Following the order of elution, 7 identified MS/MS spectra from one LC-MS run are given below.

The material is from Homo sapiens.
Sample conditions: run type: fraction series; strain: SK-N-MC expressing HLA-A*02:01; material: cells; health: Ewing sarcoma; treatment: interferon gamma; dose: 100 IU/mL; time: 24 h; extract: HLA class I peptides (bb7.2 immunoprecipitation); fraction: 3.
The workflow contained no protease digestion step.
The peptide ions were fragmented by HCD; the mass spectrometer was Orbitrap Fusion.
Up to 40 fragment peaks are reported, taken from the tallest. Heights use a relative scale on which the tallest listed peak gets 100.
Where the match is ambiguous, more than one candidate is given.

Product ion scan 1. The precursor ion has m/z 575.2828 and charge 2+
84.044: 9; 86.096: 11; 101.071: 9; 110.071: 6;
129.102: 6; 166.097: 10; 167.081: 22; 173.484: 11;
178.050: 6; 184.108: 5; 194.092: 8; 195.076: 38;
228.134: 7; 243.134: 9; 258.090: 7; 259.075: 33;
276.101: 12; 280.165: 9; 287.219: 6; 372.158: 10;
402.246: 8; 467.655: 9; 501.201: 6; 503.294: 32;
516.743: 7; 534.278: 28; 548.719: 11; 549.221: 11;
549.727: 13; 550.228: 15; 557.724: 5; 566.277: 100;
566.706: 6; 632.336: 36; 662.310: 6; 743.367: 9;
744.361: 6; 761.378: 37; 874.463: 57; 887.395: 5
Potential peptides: {"QM(ox)LEETRQV": "99%"}
Modifications: oxidation on M2; Precursor error: +1.3 ppm; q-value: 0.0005; Species: Homo sapiens
Labelled peaks: imm. E-H2O = 84.044, imm. L/I = 86.096, a1 = 101.071, y2-H2O = 228.134, internal LE = 243.134, b2-H2O = 258.090, b2-NH3 = 259.075, b2 = 276.101, b3-NH3 = 372.158, y3 = 402.246, b4-NH3 = 501.201, y4 = 503.294, b8^2+ = 516.743, prec-H2O^2+ = 566.277, y5 = 632.336, y6-H2O = 743.367, y6 = 761.378, y7 = 874.463, b7-NH3 = 887.395

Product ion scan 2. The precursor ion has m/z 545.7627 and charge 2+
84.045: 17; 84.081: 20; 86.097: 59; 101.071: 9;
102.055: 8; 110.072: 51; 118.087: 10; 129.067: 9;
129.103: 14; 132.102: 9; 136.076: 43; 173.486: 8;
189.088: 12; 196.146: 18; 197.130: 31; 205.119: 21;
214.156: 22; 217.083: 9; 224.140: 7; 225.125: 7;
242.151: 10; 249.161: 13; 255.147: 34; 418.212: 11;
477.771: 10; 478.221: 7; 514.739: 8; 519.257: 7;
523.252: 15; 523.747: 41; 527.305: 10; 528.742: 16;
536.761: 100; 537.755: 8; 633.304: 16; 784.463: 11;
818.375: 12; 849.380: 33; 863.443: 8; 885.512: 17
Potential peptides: {"QLSENTYHV": "99%"}
Modifications: none; Precursor error: +1.6 ppm; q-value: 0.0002; Species: Homo sapiens
Labelled peaks: imm. E-H2O = 84.045, imm. L/I = 86.097, a1 = 101.071, imm. E = 102.055, imm. H = 110.072, y1 = 118.087, imm. Y = 136.076, internal SE-CO = 189.088, a2 = 214.156, internal SE = 217.083, b2-H2O = 224.140, b2-NH3 = 225.125, b2 = 242.151, y2 = 255.147, y3 = 418.212, b8-H2O^2+ = 478.221, y4 = 519.257, prec-H2O^2+ = 536.761, y5 = 633.304, b7-H2O = 818.375, y7 = 849.380

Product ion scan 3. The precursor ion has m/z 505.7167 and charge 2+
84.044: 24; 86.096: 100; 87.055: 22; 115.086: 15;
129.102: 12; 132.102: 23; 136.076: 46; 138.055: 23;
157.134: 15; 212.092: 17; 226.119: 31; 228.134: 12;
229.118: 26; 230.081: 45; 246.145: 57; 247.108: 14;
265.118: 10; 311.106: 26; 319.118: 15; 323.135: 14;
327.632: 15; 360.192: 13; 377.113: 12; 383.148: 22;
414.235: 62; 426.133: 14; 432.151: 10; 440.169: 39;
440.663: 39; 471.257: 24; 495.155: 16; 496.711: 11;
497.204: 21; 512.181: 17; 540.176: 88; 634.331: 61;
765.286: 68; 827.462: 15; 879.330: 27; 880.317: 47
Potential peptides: {"YM(ox)DNPQNL": "99%"}
Modifications: oxidation on M2; Precursor error: +1.3 ppm; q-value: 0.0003
Labelled peaks: imm. Q-NH3 = 84.044, imm. L/I = 86.096, imm. N = 87.055, y1 = 132.102, imm. Y = 136.076, internal PQ = 226.119, y2-H2O = 228.134, y2-NH3 = 229.118, y2 = 246.145, b2-CH4SO = 247.108, b2 = 311.106, internal M(ox)DN = 377.113, b3 = 426.133, y4 = 471.257, prec-H2O^2+ = 496.711, prec-NH3^2+ = 497.204, a4 = 512.181, b4 = 540.176, b6 = 765.286, b7 = 879.330

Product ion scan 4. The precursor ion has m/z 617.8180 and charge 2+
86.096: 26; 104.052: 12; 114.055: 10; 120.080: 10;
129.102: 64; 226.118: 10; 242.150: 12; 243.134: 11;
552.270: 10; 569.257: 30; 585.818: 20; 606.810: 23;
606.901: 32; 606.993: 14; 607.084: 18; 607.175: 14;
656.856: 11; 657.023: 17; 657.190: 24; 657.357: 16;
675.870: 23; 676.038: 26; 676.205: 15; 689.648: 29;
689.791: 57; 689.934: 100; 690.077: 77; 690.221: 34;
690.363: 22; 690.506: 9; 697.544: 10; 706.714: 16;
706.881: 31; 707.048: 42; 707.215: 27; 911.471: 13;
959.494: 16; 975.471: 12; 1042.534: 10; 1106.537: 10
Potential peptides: {"KM(ox)WRDLEQL": "90%"}
Modifications: oxidation on M2; Precursor error: +3.1 ppm; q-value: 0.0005; Species: Homo sapiens
Labelled peaks: imm. L/I = 86.096, imm. M = 104.052, y2-H2O = 242.150, y2-NH3 = 243.134, b8^2+ = 552.270, prec-CH4SO^2+ = 585.818, b7-CH4SO = 911.471, y7 = 959.494, b7 = 975.471, y8-CH4SO = 1042.534, y8 = 1106.537

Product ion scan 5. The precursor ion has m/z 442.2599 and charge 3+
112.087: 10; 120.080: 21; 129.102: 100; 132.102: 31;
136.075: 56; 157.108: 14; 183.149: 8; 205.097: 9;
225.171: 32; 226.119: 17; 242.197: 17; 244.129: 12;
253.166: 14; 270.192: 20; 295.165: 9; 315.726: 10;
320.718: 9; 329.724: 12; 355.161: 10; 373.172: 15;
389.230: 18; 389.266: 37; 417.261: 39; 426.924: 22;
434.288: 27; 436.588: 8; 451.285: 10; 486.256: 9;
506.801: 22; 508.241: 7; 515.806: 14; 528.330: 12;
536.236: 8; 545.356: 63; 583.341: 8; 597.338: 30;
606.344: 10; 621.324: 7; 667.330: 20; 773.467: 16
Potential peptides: {"RLFKIDKEYL": "99%"}
Modifications: none; Precursor error: +2.1 ppm; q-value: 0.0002; Species: Homo sapiens
Labelled peaks: imm. R-NH3 = 112.087, imm. F = 120.080, y1 = 132.102, imm. Y = 136.075, a2 = 242.197, internal DK = 244.129, b2-NH3 = 253.166, b2 = 270.192, y2 = 295.165, b5-H2O^2+ = 320.718, b5^2+ = 329.724, internal DKE-H2O = 355.161, internal DKE = 373.172, a3 = 389.266, b3 = 417.261, prec-NH3^3+ = 436.588, b7^2+ = 451.285, internal IDKE = 486.256, b8-H2O^2+ = 506.801, b8^2+ = 515.806, b4-NH3 = 528.330, internal DKEY = 536.236, b4 = 545.356, b9^2+ = 597.338, y5 = 667.330, b6 = 773.467

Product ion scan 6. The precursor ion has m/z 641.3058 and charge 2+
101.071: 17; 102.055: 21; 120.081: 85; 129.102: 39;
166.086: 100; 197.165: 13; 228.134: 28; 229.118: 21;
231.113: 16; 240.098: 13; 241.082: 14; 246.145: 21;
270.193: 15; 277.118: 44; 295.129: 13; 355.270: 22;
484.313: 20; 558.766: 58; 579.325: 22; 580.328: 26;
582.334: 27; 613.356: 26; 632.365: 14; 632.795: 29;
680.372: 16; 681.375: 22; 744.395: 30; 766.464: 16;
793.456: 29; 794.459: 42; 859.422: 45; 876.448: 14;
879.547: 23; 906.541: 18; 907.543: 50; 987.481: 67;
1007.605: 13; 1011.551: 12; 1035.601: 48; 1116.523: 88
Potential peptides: {"KLLEEMDQEF": "99%"}
Modifications: none; Precursor error: +0.9 ppm; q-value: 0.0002; Species: Homo sapiens
Labelled peaks: imm. Q = 101.071, imm. E = 102.055, imm. F = 120.081, y1 = 166.086, y2-H2O = 277.118, y2 = 295.129, b3 = 355.270, b4 = 484.313, b9^2+ = 558.766, b5 = 613.356, prec-NH3^2+ = 632.795, b6 = 744.395, b7 = 859.422, b8 = 987.481, b9 = 1116.523
Apparently also in the isolation window: RLPPDTLLQQV (2+), giving y2 = 246.145, b2 = 270.193, b5 = 579.325, b6 = 680.372, b7 = 793.456, b8 = 906.541

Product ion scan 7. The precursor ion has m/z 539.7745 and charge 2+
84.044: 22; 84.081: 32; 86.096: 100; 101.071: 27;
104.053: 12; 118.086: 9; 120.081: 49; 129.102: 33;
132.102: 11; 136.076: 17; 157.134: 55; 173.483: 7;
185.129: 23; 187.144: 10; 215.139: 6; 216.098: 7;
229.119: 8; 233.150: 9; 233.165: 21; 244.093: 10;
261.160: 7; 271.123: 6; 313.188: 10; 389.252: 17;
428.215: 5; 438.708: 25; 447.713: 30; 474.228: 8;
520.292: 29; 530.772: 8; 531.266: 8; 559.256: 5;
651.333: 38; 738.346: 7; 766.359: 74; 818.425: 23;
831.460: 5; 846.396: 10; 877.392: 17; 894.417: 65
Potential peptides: {"ALQDMMRTL": "99%"}
Modifications: none; Precursor error: +3.1 ppm; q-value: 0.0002; Species: Homo sapiens
Labelled peaks: imm. Q-NH3 = 84.044, imm. L/I = 86.096, imm. Q = 101.071, imm. M = 104.053, y1 = 132.102, a2 = 157.134, b2 = 185.129, y2-H2O = 215.139, internal QD-CO = 216.098, y2 = 233.150, internal QD = 244.093, b3 = 313.188, y3 = 389.252, b4 = 428.215, y7-H2O^2+ = 438.708, y7^2+ = 447.713, b8^2+ = 474.228, y4 = 520.292, prec-H2O^2+ = 530.772, prec-NH3^2+ = 531.266, b5 = 559.256, y5 = 651.333, y6 = 766.359, b7 = 846.396, y7-NH3 = 877.392, y7 = 894.417